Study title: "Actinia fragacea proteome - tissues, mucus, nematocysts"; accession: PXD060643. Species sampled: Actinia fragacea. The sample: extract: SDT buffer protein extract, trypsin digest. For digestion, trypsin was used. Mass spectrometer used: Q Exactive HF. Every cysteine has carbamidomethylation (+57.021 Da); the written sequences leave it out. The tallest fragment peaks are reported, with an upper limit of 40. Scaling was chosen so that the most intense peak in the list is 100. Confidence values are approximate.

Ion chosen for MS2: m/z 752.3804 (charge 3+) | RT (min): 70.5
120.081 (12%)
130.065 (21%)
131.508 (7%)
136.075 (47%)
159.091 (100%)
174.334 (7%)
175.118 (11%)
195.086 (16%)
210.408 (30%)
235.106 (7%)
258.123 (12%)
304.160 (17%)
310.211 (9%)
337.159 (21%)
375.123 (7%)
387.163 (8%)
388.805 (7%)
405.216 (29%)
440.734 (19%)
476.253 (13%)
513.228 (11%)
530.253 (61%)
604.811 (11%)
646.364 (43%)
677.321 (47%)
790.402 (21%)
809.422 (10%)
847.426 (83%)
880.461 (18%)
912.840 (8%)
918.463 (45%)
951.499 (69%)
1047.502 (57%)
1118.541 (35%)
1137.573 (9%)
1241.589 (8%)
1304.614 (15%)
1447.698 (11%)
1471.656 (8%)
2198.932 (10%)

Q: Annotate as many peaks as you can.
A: 175.118 y1, 304.160 y2, 530.253 y4, 677.321 y5, 790.402 y6, 847.426 y7, 918.463 y8, 1047.502 y9, 1118.541 y10, 1304.614 y11, 195.086 b2, 337.159 b4, 646.364 b7, 809.422 b8, 405.216 b8++, 880.461 b9, 440.734 b9++, 951.499 b10, 476.253 b10++, 1137.573 b11, 604.811 b12++, 513.228 y4-NH3, 1447.698 b15-H2O, 235.106 int(YA), 258.123 int(AW), 310.211 int(PVL), 387.163 int(WAE), 120.081 immonium F, 136.075 immonium Y, 159.091 immonium W

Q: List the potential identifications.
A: GHAAPVLYAAWAEAGLFPEER - 99%

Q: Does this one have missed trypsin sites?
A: Count: 0.

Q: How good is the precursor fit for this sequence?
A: Referenced to the computed m/z of 752.3796, the error is +1.0 ppm.

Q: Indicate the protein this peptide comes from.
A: transketolase (LOC116305455, A0A6P8IW28, Actinia tenebrosa), residues 76 to 96.

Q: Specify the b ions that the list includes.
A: b2, b4, b7, b8, b9, b10, b11 and b12.